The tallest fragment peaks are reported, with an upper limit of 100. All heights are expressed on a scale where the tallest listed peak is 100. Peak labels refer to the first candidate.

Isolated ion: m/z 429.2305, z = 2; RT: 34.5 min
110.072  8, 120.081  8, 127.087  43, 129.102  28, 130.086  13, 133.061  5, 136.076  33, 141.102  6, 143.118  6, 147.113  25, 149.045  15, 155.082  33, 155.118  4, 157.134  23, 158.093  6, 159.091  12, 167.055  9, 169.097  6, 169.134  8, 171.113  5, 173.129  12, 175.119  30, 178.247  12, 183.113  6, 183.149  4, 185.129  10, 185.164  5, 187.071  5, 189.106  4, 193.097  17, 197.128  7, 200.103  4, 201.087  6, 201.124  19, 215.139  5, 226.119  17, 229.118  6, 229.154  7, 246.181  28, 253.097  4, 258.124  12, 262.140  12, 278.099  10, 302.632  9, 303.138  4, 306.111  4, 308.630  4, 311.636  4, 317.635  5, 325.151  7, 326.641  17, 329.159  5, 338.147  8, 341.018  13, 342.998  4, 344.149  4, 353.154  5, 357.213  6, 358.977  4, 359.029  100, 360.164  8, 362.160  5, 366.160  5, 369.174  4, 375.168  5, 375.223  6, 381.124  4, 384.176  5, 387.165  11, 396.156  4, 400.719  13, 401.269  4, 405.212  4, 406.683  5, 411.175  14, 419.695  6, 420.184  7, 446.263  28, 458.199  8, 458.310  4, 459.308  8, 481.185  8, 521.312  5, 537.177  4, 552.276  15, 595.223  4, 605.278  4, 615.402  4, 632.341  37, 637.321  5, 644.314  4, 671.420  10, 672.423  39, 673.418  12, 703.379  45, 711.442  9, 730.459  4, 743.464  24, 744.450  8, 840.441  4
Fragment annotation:
- y(1), 147.11
- y(2), 246.18
- y(3), 375.22
- y(4), 446.26
- y(5), 632.34
- y(6), 703.38
- y(7)^2, 400.72
- b(2), 155.08
- b(3), 226.12
- y(1)-18, 129.10
- y(1)-17, 130.09
- y(2)-17, 229.15
- y(3)-18, 357.21
- a(2), 127.09
- internal AWA, 329.16
- internal WAE, 387.17
- Imm-W, 159.09
Likeliest peptide: GPAWAEVK (prob. 0.99)
Theoretical neutral mass: 856.4443 Da | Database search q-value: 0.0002 | Observed mass: 856.446 Da | Stretches of unproven order: none

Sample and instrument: The biological source of the sample is Moorella thermoacetica ATCC 39073. The protease here was trypsin. Recorded with HCD fragmentation (instrument: Orbitrap Fusion Lumos).